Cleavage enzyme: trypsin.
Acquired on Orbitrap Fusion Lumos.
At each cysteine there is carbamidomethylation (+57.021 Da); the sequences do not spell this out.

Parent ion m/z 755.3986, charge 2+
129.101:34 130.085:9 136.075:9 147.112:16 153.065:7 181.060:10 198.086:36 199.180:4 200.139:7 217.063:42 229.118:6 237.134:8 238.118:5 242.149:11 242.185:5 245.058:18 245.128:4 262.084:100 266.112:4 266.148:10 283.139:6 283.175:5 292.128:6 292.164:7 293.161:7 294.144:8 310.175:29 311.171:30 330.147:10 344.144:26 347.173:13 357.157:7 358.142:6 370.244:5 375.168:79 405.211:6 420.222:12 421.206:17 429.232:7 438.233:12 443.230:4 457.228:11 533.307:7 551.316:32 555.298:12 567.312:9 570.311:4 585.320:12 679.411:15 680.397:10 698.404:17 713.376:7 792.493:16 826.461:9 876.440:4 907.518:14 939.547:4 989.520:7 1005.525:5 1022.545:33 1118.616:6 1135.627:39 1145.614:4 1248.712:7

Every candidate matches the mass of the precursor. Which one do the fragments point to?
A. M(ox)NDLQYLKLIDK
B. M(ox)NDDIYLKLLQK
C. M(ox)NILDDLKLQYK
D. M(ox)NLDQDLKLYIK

C - M(ox)NILDDLKLQYK. Totals of matched b and y ions: 3 for A, 3 for B, 12 for C and 5 for D.

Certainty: 99%
Peak labels:
  129.101 y1-H2O
  130.085 y1-NH3
  136.075 immonium Y
  147.112 y1
  198.086 b2-CH4SO
  229.118 internal-LD
  242.149 internal-LQ
  242.185 internal-LK
  245.058 b2-NH3
  262.084 b2
  292.128 internal-QY
  292.164 y2-H2O
  310.175 y2
  311.171 b3-CH4SO
  344.144 internal-LDD
  347.173 a3
  357.157 b3-H2O
  358.142 b3-NH3
  370.244 internal-KLQ
  375.168 b3
  405.211 internal-LQY
  420.222 y3-H2O
  421.206 y3-NH3
  438.233 y3
  457.228 internal-ILDD
  533.307 y4-H2O
  551.316 y4
  679.411 y5
  792.493 y6
  907.518 y7
  1005.525 y8-NH3
  1022.545 y8
  1135.627 y9
  1248.712 y10